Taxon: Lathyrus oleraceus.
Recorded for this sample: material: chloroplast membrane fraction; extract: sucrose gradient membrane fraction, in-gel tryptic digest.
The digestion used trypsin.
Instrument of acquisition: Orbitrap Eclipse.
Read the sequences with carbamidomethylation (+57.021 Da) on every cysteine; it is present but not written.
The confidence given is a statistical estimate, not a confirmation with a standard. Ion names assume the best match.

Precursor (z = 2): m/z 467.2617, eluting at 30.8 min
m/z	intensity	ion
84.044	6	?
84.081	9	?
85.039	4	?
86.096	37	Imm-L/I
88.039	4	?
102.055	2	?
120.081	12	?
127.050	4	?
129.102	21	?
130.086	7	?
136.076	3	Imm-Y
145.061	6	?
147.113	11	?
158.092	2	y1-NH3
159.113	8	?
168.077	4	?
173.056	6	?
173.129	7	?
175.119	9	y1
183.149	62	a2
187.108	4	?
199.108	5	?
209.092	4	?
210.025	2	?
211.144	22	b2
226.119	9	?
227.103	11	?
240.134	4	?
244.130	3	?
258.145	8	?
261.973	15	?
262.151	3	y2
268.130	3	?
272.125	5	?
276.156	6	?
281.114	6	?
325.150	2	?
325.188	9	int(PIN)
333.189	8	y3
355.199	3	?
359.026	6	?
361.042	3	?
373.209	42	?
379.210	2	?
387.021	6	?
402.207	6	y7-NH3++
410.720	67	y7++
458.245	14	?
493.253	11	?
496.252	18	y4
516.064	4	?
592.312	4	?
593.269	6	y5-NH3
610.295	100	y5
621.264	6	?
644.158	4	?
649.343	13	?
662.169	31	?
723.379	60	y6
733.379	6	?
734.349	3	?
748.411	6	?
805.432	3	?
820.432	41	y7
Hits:
#1 IPINYASR (99%)
Chemical formula: C42H68N12O12
Error: +0.9 ppm
Backbone bonds with an ion: 7 of 7
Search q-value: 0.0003
Observed mass: 932.509 Da
Order not shown by the fragments: none